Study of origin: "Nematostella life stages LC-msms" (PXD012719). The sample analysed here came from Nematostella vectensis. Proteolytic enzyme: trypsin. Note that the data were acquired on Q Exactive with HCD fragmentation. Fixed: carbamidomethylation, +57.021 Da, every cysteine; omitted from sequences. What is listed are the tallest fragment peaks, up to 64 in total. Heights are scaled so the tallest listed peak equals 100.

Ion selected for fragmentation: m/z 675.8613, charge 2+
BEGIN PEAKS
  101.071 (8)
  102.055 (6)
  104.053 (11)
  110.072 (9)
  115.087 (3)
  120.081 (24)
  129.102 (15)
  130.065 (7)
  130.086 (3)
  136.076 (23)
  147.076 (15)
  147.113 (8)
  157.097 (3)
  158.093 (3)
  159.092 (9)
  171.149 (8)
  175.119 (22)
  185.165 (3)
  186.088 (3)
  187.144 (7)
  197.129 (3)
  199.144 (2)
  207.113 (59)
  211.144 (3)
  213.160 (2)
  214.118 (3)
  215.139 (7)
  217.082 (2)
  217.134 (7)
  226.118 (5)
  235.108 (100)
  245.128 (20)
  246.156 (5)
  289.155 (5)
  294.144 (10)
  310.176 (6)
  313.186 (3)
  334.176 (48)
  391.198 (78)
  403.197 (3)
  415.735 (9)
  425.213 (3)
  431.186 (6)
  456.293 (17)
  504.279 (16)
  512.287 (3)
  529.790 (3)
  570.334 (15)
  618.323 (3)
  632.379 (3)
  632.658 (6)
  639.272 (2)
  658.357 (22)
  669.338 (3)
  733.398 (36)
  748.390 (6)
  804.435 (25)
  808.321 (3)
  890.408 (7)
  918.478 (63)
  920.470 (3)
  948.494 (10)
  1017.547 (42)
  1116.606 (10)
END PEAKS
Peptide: SFVVNAYNPIAR, probability 99%
Chemical formula: C62H95N17O17; Calculated monoisotopic mass: 1349.7092 Da; Precursor mass error: -0.8 ppm; Explained intensity: 59%; Bond coverage: 9 of 11; Measured neutral mass: 1349.708 Da; Residues whose order the peaks leave open: S1-F2, P9-I10
Fragment ions: 120.081 imm(F) | 136.076 imm(Y) | 158.093 y1-NH3 | 171.149 internal VV-CO | 175.119 y1 | 186.088 internal NA | 199.144 internal VV | 207.113 a2 | 211.144 internal PI | 214.118 internal VN | 235.108 b2 | 246.156 y2 | 313.186 internal VVN | 334.176 b3 | 456.293 y4 | 570.334 y5 | 618.323 b6 | 733.398 y6 | 804.435 y7 | 918.478 y8 | 1017.547 y9 | 1116.606 y10